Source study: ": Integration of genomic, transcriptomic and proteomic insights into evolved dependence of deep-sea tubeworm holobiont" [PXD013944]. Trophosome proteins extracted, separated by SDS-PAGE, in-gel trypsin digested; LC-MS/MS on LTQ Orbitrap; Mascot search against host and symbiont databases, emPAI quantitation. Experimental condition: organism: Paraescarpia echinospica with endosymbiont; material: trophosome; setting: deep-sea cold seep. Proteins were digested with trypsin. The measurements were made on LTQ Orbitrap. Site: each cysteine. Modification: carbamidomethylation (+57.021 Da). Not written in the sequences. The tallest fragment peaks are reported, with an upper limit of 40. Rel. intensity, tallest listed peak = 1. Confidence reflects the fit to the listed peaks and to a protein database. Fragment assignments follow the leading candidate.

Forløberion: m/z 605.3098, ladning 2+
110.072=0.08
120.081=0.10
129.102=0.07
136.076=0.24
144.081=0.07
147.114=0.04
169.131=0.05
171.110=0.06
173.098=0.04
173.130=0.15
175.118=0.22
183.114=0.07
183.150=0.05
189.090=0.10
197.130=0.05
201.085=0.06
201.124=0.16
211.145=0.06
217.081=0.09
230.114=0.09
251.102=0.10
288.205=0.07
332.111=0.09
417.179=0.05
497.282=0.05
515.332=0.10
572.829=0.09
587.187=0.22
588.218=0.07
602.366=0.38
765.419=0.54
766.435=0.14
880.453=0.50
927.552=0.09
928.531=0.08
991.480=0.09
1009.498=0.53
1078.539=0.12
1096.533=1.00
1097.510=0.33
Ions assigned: Y immonium (136.08) | a2 (173.13) | y1 (175.12) | b2-H2O (183.11) | b2 (201.12) | internal SE (217.08) | internal YS (251.10) | y2 (288.21) | internal SED (332.11) | y4 (515.33) | y5 (602.37) | y6 (765.42) | y7 (880.45) | y8-H2O (991.48) | y8 (1009.50) | y9 (1096.53)
Top hit: ISEDYSNLLR (prob. 99%)
PTMs: none
Molecular formula: C52H84N14O19
Error: +1.1 ppm
Intensity explained: 67%
Precursor neutral mass: 1208.605 Da
Order not fixed by the main ion series: N7-L8